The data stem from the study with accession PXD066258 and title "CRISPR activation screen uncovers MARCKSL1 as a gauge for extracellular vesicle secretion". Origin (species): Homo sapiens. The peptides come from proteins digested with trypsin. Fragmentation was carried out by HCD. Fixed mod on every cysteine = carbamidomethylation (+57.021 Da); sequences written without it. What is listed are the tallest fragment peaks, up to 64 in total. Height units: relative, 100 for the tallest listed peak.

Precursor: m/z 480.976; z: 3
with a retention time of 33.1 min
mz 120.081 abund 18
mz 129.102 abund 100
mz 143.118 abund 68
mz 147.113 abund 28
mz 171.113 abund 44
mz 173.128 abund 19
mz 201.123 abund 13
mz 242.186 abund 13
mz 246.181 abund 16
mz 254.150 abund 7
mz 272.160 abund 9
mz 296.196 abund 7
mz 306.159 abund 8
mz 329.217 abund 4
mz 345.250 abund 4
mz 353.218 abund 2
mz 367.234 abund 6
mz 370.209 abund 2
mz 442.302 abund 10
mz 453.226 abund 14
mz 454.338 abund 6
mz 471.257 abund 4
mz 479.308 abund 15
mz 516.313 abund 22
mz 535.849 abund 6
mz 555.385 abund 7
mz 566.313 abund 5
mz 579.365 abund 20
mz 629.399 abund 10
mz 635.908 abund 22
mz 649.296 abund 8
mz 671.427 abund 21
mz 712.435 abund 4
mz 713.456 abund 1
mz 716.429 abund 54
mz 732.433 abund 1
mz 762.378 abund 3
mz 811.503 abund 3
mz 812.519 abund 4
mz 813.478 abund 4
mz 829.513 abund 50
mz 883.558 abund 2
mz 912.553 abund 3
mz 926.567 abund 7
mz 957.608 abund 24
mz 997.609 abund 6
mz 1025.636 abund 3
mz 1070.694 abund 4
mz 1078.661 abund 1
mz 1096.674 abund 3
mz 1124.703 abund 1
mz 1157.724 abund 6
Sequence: VALSLKISIGNVVK - very high
PTMs: none
Elemental formula: C66H121N17O18
Bonds covered: 12 of 13
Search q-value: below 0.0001
Species: Homo sapiens
Stretches of unproven order: G10-N11
Ion assignments: 129.102 is y1-H2O, 143.118 is a2, 147.113 is y1, 171.113 is b2, 173.128 is y3++, 201.123 is LS internal, 242.186 is LK internal, 246.181 is y2, 254.150 is ALS-H2O internal, 272.160 is ALS internal, 329.217 is SLK internal, 345.250 is y3, 353.218 is b4-H2O, 370.209 is GNVV internal, 442.302 is LSLK internal, 479.308 is y9++, 516.313 is y5, 535.849 is y10++, 579.365 is y11++, 629.399 is y6, 635.908 is y12++, 671.427 is y13++, 716.429 is y7, 811.503 is y8-H2O, 812.519 is b8, 829.513 is y8, 957.608 is y9, 1070.694 is y10, 1078.661 is b11-H2O, 1096.674 is b11, 1157.724 is y11